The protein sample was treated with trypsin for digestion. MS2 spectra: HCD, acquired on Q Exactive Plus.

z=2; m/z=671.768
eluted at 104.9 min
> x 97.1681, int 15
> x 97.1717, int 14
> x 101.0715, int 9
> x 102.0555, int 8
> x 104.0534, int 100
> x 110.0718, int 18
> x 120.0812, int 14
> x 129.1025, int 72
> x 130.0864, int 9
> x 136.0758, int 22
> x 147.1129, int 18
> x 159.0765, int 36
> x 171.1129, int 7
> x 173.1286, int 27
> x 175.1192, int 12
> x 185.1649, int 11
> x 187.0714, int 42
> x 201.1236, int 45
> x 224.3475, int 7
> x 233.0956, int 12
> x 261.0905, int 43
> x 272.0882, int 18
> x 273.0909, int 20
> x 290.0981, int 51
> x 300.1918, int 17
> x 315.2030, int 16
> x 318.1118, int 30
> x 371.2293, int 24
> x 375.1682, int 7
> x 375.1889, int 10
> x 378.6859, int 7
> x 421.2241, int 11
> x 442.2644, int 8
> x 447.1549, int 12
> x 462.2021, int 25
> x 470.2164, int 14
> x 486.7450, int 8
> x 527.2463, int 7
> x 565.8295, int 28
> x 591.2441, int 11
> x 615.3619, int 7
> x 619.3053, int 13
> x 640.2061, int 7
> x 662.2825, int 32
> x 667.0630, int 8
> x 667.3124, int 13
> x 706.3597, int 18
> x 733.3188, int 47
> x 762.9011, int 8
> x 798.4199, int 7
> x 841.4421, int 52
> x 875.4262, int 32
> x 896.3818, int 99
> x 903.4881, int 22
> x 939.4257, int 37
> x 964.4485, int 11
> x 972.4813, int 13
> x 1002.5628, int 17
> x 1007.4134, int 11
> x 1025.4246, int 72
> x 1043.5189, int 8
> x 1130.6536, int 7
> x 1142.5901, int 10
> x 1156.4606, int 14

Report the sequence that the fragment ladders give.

Given a precursor m/z of 671.768 and a charge of 2+, the neutral mass equals 1341.521 Da.

Reading the y ions from the C-terminus, with water plus a proton (19.018) as the start:
y1 147.1129: +128.0951 = K
y2 375.1682: +228.0553 = C(+125.05)
y3 462.2021: +87.0339 = S
y4 591.2441: +129.0420 = E
y5 662.2825: +71.0384 = A
y6 733.3188: +71.0363 = A
y7 896.3818: +163.0630 = Y
y8 1025.4246: +129.0428 = E
y9 1156.4606: +131.0360 = M
What is left from the last y ion to MH+: 186.07 = possibly W, or A + D, or E + G

b ladder from the N-terminus, baseline proton = 1.007:
b? 187.0714: +186.0641 = possibly W, or A + D, or E + G
b? 318.1118: +131.0404 = M
b? 447.1549: +129.0431 = E

Sequence with mass gaps: [gap 186.0641]MEYAAESC(nem)K.

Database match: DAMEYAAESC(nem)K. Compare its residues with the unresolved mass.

Gap 186.0641 -> DA (186.064)
Whole peptide: calculated 1341.522 Da, measured 1341.521.

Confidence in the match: near certain, 99%
Annotated peaks: y1 = 147.11, y2 = 375.17, y3 = 462.20, y4 = 591.24, y5 = 662.28, y6 = 733.32, y7 = 896.38, y8 = 1025.42, y9 = 1156.46, b2 = 187.07, b3 = 318.11, b4 = 447.15, y1-H2O = 129.10, y1-NH3 = 130.09, y8-H2O = 1007.41, a2 = 159.08, internal-ME-CO = 233.10, internal-ME = 261.09, immonium E = 102.06, immonium M = 104.05, immonium Y = 136.08